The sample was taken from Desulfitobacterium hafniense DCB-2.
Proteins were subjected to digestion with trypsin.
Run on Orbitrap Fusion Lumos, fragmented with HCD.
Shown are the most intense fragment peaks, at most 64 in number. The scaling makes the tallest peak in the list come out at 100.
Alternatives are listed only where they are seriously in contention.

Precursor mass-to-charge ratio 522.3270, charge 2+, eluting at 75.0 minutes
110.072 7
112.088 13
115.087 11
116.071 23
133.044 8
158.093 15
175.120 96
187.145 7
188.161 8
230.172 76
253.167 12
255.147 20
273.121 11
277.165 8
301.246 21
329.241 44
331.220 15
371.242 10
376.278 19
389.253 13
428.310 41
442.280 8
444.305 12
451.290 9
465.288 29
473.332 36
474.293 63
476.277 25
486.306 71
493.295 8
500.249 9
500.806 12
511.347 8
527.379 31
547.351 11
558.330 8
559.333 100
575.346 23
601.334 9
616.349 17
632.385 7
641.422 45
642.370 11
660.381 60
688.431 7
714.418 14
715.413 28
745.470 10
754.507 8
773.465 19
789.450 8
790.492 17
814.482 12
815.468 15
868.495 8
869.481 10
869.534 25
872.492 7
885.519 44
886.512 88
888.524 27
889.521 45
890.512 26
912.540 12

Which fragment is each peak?
y1+ at 175.120 | intact tag at 230.172 | b4+ at 641.422 | b1+ at 329.241 | b2+ at 428.310 | b3+ at 527.379 | y6+ at 715.413 | b6+ at 869.534 | a1+ at 301.246 | y5+ at 616.349 | y1-NH3+ at 158.093 | immonium R-NH3 at 112.088 | y2-NH3+ at 273.121 | y4-NH3+ at 500.249 | b5+ at 754.507

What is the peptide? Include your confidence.
[+229.1629]-VVVNLDR (confidence 0.99)
Likely also present: [+229.1629]-TLDTLRP/2 at m/z 522.82, with y1+ at 116.071 | b2+ at 444.305 | y4+ at 486.306 | b3+ at 559.333 | y5+ at 601.334 | b4+ at 660.381 | y6+ at 714.418 | b5+ at 773.465